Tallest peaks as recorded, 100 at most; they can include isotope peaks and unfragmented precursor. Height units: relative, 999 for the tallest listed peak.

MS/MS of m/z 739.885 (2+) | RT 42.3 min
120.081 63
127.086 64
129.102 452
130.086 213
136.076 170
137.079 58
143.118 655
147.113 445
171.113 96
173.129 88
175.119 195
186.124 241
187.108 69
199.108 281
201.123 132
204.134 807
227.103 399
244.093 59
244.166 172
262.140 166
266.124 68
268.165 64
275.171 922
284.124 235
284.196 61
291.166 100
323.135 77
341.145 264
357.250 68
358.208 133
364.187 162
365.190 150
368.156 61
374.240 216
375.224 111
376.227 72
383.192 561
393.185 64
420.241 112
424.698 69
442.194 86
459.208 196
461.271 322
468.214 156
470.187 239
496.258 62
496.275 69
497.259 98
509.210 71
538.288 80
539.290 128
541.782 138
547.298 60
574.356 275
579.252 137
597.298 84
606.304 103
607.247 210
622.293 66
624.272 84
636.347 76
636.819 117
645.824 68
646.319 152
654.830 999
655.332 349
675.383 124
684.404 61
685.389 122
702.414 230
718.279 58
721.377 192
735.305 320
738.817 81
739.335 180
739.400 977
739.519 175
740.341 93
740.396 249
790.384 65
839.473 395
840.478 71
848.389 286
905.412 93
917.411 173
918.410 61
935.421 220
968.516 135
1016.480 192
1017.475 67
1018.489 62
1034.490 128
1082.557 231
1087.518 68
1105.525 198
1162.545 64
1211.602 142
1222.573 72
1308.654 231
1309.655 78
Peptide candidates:
1. GLPENEHQLSVAGK | almost certain
Chemical formula: C63H103N19O22
Calculated mass: 1477.7525 Da
Intensity explained: 59%
Bonds covered: 12 of 13
Species: Homo sapiens
Precursor neutral mass: 1477.755 Da
Residues whose order the peaks leave open: G1-L2
Ion assignments: y(1)-H2O+ (129.10), y(1)-NH3+ (130.09), a(2)+ (143.12), y(1)+ (147.11), b(2)+ (171.11), internal LS-CO (173.13), y(2)-H2O+ (186.12), y(2)-NH3+ (187.11), internal PE-CO (199.11), internal LS (201.12), y(2)+ (204.13), internal PE (227.10), internal EN (244.09), internal HQ (266.12), b(3)+ (268.17), y(3)+ (275.17), internal PEN-H2O (323.14), internal PEN (341.15), y(4)+ (374.24), y(8)++ (420.24), y(5)+ (461.27), internal PENE (470.19), internal NEHQ (509.21), y(10)++ (541.78), y(6)+ (574.36), y(11)-H2O++ (597.30), y(11)++ (606.30), internal PENEH (607.25), y(12)-H2O++ (645.82), y(12)-NH3++ (646.32), y(12)++ (654.83), y(12)++ isotope (655.33), y(7)-H2O+ (684.40), y(7)-NH3+ (685.39), y(7)+ (702.41), internal PENEHQ (735.31), y(8)+ (839.47), y(8)+ isotope (840.48), b(8)+ (905.41), y(9)+ (968.52), y(10)+ (1082.56), b(10)-H2O+ (1087.52), b(10)+ (1105.53), y(11)+ (1211.60), y(12)+ (1308.65), y(12)+ isotope (1309.66)

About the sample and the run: The sample is from Homo sapiens. Sample details: clinical group: histologically normal; time: fetal; material: brain; extract: basic reversed-phase peptide fractionation; method: basic reversed-phase fractionation, LTQ Orbitrap Elite; fraction: 21. Fragmentation: HCD.